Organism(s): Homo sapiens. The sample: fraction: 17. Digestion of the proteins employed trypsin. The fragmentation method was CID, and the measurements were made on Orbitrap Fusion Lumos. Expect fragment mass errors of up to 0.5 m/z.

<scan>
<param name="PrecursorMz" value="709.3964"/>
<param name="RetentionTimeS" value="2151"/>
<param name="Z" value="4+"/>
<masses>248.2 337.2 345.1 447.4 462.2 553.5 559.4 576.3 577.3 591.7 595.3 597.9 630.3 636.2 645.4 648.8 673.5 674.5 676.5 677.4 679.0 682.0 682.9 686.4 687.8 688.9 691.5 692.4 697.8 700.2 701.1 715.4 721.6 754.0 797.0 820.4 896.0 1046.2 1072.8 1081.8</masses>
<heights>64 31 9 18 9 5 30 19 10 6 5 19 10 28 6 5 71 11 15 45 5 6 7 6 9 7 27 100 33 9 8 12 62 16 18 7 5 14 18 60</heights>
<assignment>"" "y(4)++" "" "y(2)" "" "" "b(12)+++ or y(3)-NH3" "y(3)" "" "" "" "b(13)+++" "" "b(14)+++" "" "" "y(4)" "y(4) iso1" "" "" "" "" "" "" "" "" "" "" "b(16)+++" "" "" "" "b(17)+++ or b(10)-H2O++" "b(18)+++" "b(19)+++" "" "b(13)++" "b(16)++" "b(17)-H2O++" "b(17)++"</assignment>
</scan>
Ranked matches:
- [TMT6plex]-QRRPLRPQVVTDDDGQAPEAK[TMT6plex] | 90%
PTMs: a TMT 6/10/11-plex tag on the N-terminus and a TMT 6/10/11-plex tag on K21 | Chemical formula: C115[13C]8H206N36[15N]2O38 | Theoretical neutral mass: 2833.5564 Da | Mass error: +0.0 ppm | Explained intensity: 54% | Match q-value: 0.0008 | From protein: Adipocyte plasma membrane-associated protein (APMAP, Q9HDC9) | Residues: 9-29 | Taxon: Homo sapiens | Neutral mass: 2833.556 Da